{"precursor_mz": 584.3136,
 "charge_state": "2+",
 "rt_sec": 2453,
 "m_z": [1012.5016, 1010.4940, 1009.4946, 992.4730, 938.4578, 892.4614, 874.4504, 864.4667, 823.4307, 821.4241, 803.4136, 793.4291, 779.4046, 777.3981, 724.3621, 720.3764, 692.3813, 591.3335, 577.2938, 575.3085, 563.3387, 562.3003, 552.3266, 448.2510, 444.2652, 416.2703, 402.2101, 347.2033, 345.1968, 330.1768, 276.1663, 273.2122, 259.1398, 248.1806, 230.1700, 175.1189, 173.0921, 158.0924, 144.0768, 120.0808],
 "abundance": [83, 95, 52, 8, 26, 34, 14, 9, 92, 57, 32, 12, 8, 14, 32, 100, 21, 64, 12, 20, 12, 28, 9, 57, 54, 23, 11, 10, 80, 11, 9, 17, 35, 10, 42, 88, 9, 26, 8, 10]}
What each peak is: 120.0808 -> immonium F | 158.0924 -> y1-NH3 | 173.0921 -> int. TA | 175.1189 -> y1 | 230.1700 -> intact tag | 259.1398 -> y2-NH3 | 276.1663 -> y2 | 330.1768 -> y3-NH3 | 345.1968 -> b1 | 347.2033 -> y3 | 416.2703 -> a2 | 444.2652 -> b2 | 448.2510 -> y4 | 563.3387 -> a3 | 575.3085 -> precursor-H2O++ | 577.2938 -> y5 | 591.3335 -> b3 | 692.3813 -> a4 | 720.3764 -> b4 | 724.3621 -> y6 | 793.4291 -> a5 | 803.4136 -> b5-H2O | 821.4241 -> b5 | 823.4307 -> y7 | 864.4667 -> a6 | 874.4504 -> b6-H2O | 892.4614 -> b6
Sequence: (+229.16)-DVFETATR (very high, 99%)
Mods: a TMT 6/10/11-plex tag on the N-terminus; Molecular formula: C48[13C]4H83N12[15N]O17; Calculated mass: 1166.6134 Da; Error: -0.7 ppm; Share of listed intensity explained: 72%; Cleavages seen: 7 of 7; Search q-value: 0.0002; Source protein: Ras-like GTP-binding protein Rho1 (Rho1, P48148); Residues: 169-176; Species: Drosophila melanogaster; Precursor neutral mass: 1166.613 Da

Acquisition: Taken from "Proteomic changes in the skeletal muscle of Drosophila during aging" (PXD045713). Species sampled: Drosophila melanogaster. Experimental condition: run type: fraction series; strain: w1118; material: thorax (skeletal muscle), male; mixed conditions: age 1 week and 8 weeks; fraction: 10. The sample was digested using trypsin. Run on Orbitrap Fusion, fragmented with HCD.